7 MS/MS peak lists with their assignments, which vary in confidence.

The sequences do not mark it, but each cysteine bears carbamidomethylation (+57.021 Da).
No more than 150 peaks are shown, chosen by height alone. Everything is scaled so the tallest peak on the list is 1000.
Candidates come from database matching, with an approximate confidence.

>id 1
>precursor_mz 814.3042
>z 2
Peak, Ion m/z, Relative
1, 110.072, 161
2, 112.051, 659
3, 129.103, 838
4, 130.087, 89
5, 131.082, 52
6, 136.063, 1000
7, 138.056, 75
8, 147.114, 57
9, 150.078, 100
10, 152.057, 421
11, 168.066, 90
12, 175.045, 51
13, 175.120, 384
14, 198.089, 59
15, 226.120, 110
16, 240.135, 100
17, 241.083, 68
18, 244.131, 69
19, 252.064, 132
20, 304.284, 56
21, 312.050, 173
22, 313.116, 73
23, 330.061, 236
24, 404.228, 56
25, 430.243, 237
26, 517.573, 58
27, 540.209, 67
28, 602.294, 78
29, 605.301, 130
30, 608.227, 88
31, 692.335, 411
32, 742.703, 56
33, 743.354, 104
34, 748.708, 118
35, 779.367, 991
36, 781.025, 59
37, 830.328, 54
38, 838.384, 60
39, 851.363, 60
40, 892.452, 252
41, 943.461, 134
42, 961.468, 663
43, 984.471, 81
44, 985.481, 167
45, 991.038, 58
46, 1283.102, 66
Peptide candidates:
1. S[+79.9663]ASDQS[+79.9663]LSSSNSAAR | uncertain
2. SAS[+79.9663]DQS[+79.9663]LSSSNSAAR | uncertain
The peaks do not settle the modification site.
Measured neutral mass: 1626.594 Da
Peak labels (first sequence): [(779.37, "y8"), (961.47, "y10-H3PO4"), (692.34, "y7"), (175.12, "y1"), (892.45, "y9"), (605.30, "y6"), (404.23, "y4")]

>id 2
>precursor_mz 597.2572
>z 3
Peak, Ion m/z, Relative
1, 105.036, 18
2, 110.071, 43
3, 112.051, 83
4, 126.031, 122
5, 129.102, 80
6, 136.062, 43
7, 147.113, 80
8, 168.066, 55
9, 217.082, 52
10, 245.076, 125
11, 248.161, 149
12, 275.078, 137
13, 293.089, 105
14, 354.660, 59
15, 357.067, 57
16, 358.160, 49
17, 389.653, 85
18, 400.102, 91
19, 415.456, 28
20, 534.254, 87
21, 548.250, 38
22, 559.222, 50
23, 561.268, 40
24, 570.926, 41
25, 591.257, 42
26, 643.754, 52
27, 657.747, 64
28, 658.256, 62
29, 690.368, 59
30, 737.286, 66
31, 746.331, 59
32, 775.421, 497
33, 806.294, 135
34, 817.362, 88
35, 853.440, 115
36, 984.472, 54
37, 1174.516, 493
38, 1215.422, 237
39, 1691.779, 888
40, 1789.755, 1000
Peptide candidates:
1. RNS[+79.9663]SGSHMYDVVETK | uncertain
2. RNSS[+79.9663]GSHMYDVVETK | uncertain
3. RNSSGS[+79.9663]HMYDVVETK | outside chance
The peaks do not settle the modification site.
Measured neutral mass: 1788.750 Da
Peak labels (first sequence): [(1789.76, "precursor"), (1215.42, "b10"), (248.16, "y2"), (806.29, "b7"), (129.10, "y1-H2O"), (147.11, "y1"), (657.75, "b11++"), (354.66, "b7-H3PO4++"), (690.37, "y6"), (984.47, "y8"), (559.22, "b10-H3PO4++"), (110.07, "imm H"), (591.26, "precursor-H2O+++"), (561.27, "y9++")]

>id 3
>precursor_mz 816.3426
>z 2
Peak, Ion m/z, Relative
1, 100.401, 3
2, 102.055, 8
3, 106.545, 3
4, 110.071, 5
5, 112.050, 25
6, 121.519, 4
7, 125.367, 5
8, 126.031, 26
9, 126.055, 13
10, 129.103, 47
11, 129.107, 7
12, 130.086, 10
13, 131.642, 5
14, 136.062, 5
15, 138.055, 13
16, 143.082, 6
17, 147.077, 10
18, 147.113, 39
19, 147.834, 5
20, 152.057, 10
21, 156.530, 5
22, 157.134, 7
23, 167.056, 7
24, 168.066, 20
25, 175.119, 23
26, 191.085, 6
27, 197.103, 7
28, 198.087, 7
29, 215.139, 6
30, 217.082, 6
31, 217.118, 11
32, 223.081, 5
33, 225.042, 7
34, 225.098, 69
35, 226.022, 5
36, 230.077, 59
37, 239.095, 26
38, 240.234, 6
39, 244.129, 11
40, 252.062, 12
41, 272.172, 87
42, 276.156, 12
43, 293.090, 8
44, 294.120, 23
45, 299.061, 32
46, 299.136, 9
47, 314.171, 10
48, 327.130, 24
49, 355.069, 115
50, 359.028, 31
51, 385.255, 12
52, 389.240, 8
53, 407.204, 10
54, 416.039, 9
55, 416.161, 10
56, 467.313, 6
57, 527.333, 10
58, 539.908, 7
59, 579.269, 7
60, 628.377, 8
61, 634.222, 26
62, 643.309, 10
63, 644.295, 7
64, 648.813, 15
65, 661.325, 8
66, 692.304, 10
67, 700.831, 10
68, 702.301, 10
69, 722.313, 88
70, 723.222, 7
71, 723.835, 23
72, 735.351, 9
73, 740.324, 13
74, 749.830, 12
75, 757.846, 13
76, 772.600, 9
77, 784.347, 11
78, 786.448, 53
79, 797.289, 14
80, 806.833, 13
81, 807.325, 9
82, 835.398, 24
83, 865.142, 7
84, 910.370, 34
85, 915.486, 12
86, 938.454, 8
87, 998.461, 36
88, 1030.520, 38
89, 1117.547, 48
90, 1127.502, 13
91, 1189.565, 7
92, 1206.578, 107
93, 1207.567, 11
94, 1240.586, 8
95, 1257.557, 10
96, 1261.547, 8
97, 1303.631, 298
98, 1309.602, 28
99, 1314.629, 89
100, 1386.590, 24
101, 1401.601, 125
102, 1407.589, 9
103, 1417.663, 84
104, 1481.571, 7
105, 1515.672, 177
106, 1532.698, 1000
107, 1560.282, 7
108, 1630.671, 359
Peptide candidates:
1. SHS[+79.9663]LEYLPSSM[+15.9949]ER | probable
Modified residues: phosphorylation on S3 and oxidation on M11; Theoretical neutral mass: 1630.6698 Da; Error: +0.5 ppm; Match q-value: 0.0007; Measured neutral mass: 1630.671 Da; Order not shown by the fragments: S1-H2, P8-E12
Peak labels: [(722.31, "y6"), (225.10, "b2"), (998.46, "y8"), (910.37, "b7"), (1309.60, "y11-H3PO4"), (634.22, "b5"), (835.40, "y7"), (723.84, "y12-H3PO4++"), (175.12, "y1"), (294.12, "b3-H3PO4"), (797.29, "b6"), (1127.50, "y9"), (784.35, "precursor-CH4SO++"), (407.20, "b4-H3PO4"), (1407.59, "y11"), (1240.59, "y10"), (102.06, "imm E"), (197.10, "a2"), (110.07, "imm H")]

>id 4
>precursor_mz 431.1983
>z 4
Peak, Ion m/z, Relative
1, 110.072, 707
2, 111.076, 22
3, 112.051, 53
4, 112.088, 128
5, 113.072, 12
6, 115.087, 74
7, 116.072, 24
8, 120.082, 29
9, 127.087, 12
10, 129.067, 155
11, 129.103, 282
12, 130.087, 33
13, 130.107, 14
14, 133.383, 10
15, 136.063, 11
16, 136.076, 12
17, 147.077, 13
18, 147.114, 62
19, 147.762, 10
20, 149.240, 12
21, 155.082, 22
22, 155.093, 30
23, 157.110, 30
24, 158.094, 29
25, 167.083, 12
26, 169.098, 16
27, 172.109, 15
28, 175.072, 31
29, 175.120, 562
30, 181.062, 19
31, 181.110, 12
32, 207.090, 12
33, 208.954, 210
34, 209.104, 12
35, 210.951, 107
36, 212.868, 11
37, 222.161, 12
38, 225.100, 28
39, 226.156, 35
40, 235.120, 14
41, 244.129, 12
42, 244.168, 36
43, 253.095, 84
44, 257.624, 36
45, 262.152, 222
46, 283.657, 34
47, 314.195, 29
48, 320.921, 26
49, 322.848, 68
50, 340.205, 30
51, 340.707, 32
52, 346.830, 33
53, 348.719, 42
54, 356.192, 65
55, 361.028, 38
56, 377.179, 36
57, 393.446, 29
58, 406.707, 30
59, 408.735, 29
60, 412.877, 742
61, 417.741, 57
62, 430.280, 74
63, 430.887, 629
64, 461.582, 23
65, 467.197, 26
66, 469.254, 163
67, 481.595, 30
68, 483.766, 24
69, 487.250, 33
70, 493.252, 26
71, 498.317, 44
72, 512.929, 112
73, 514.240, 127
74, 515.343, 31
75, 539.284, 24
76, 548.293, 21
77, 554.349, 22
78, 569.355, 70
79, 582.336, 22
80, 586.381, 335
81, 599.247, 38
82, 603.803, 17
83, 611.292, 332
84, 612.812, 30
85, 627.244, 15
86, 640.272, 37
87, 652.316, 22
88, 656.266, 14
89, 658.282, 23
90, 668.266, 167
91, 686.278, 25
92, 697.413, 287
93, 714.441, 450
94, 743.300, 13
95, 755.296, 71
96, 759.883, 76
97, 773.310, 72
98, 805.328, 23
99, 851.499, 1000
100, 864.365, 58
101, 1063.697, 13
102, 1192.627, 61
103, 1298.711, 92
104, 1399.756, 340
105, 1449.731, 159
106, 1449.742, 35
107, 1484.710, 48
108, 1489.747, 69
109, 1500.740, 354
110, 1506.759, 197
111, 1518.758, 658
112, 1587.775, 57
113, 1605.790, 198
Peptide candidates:
1. SSS[+79.9663]REEDHQAAIRR | favoured
2. S[+79.9663]SSREEDHQAAIRR | outside chance
3. SS[+79.9663]SREEDHQAAIRR | outside chance
The peaks do not settle the modification site.
Measured neutral mass: 1720.764 Da
Peak labels (first sequence): [(851.50, "y7"), (110.07, "imm H"), (175.12, "y1"), (714.44, "y6"), (586.38, "y5"), (697.41, "y6-NH3"), (1449.73, "y12-H3PO4"), (112.09, "imm R-NH3"), (773.31, "b7-H3PO4"), (569.36, "y5-NH3"), (322.85, "y8+++"), (417.74, "y7-NH3++"), (498.32, "y4-NH3"), (515.34, "y4"), (175.07, "b2"), (406.71, "precursor-H3PO4++++"), (612.81, "y10++"), (157.11, "y1-H2O"), (158.09, "y1-NH3"), (314.20, "y2-NH3"), (483.77, "y8++"), (539.28, "y9-H2O++"), (658.28, "b6-H3PO4"), (111.08, "imm H isotope"), (548.29, "y9++"), (603.80, "y10-H2O++"), (147.08, "a2")]

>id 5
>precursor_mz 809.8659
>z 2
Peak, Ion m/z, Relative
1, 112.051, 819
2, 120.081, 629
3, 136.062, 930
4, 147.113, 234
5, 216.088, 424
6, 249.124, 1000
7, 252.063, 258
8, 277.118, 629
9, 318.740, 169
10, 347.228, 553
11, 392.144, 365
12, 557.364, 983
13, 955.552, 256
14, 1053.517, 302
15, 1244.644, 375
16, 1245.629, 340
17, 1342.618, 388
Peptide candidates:
1. FEDSSSES[+79.9663]LPISLK | uncertain
2. FEDSSS[+79.9663]ESLPISLK | uncertain
The peaks do not settle the modification site.
Measured neutral mass: 1617.717 Da
Peak labels (first sequence): [(249.12, "a2"), (557.36, "y5"), (277.12, "b2"), (120.08, "imm F"), (347.23, "y3"), (1342.62, "y12"), (1244.64, "y12-H3PO4"), (392.14, "b3"), (1053.52, "y9"), (955.55, "y9-H3PO4"), (147.11, "y1")]

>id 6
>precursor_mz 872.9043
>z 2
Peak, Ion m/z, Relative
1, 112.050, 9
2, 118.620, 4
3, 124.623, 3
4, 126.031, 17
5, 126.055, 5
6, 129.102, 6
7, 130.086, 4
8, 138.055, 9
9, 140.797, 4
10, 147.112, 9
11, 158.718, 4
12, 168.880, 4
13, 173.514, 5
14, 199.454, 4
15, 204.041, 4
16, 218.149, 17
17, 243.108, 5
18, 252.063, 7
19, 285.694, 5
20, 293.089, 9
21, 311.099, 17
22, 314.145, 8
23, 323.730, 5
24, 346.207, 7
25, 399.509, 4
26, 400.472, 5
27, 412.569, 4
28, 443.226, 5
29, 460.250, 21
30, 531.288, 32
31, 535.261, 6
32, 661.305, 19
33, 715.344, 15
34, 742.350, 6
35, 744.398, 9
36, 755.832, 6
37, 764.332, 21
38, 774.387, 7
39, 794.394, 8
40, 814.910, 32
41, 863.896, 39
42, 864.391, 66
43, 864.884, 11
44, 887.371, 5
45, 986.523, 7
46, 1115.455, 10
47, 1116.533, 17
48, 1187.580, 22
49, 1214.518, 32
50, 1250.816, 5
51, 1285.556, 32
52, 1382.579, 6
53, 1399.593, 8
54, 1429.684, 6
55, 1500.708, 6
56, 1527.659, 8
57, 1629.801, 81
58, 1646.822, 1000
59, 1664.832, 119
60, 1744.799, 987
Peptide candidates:
1. S[+79.9663]FGSRGSLENVANQAK | uncertain
2. SFGSRGS[+79.9663]LENVANQAK | outside chance
3. SFGS[+79.9663]RGSLENVANQAK | outside chance
The peaks do not settle the modification site.
Measured neutral mass: 1743.794 Da
Peak labels (first sequence): [(1744.80, "precursor"), (864.39, "precursor-NH3++"), (863.90, "precursor-H2O++"), (1285.56, "b12"), (531.29, "y5"), (1214.52, "b11"), (1187.58, "b12-H3PO4"), (460.25, "y4"), (764.33, "b14++"), (661.31, "b7-H3PO4"), (218.15, "y2"), (1116.53, "b11-H3PO4"), (715.34, "b14-H3PO4++"), (1115.46, "b10"), (744.40, "y7"), (147.11, "y1"), (1399.59, "b13"), (1527.66, "b14"), (774.39, "b8-H3PO4"), (986.52, "y9"), (346.21, "y3"), (1500.71, "b15-H3PO4"), (1429.68, "b14-H3PO4"), (129.10, "y1-H2O"), (1382.58, "b13-NH3"), (443.23, "y4-NH3"), (130.09, "y1-NH3")]

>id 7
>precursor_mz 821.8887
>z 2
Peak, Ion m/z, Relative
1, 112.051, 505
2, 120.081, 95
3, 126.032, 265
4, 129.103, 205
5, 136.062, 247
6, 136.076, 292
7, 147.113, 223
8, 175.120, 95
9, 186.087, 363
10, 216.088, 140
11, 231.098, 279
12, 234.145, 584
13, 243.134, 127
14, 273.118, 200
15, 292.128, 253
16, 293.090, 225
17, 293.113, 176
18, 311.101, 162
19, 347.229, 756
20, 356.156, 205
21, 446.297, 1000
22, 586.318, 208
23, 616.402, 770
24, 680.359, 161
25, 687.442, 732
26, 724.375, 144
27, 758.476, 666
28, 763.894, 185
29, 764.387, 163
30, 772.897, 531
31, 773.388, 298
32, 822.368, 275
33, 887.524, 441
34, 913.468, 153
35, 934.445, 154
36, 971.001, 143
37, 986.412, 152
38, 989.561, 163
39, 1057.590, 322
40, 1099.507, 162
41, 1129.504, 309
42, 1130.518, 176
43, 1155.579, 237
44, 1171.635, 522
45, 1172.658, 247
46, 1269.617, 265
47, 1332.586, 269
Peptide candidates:
1. ANSTNS[+79.9663]TEAAGIVLSK | secure
Modified residues: phosphorylation on S6; Theoretical neutral mass: 1641.7611 Da; Error: +1.1 ppm; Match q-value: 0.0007; Measured neutral mass: 1641.763 Da; Order not shown by the fragments: A1-N2, N5-T7, G11-I12
Peak labels: [(446.30, "y4"), (616.40, "y6"), (347.23, "y3"), (687.44, "y7"), (758.48, "y8"), (234.15, "y2"), (772.90, "precursor-H3PO4++"), (1171.64, "y12-H3PO4"), (887.52, "y9"), (186.09, "b2"), (1057.59, "y11-H3PO4"), (231.10, "internal TE"), (1269.62, "y12"), (147.11, "y1"), (586.32, "y12-H3PO4++"), (356.16, "b4-H2O"), (129.10, "y1-H2O"), (273.12, "b3"), (1099.51, "b12-H3PO4"), (680.36, "y14-H3PO4++"), (986.41, "b11-H3PO4")]

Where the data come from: Sample species: Exaiptasia diaphana. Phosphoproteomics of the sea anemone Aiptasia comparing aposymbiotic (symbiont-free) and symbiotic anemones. The proteins were cleaved with trypsin. The software merged each recognised isotope cluster into one peak at charge 1.